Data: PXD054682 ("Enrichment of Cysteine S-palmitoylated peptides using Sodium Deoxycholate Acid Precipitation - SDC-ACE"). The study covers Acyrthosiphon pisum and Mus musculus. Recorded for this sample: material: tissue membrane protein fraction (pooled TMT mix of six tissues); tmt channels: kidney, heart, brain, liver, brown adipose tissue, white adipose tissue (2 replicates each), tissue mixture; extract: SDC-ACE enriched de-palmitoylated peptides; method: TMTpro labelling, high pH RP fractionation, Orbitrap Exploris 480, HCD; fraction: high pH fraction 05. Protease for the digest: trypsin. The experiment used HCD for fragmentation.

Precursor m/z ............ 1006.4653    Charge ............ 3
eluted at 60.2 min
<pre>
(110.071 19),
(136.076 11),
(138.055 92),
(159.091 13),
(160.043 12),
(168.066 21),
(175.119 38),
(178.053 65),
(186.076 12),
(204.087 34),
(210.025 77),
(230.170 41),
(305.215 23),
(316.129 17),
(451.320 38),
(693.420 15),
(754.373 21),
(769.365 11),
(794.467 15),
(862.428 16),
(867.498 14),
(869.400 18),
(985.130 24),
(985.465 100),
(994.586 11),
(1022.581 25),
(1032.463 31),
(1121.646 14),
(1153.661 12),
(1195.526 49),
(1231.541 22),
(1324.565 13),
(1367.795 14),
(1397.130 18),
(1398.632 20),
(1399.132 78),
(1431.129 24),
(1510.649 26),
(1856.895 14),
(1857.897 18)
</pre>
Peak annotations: y1 at 175.119 | y6 at 769.365 | b4 at 754.373 | y10-CH4SO at 1231.541 | prec-CH4SO^3 at 985.130 | imm. Y at 136.076 | cleaved tag at 305.215
Assignment: (tmtpro)-TTSC(cam)C(cam)FGGK(tmtpro)DYSEM(ox)YVTC(cam)AR, probability 60%
Neutral mass: 3016.374 Da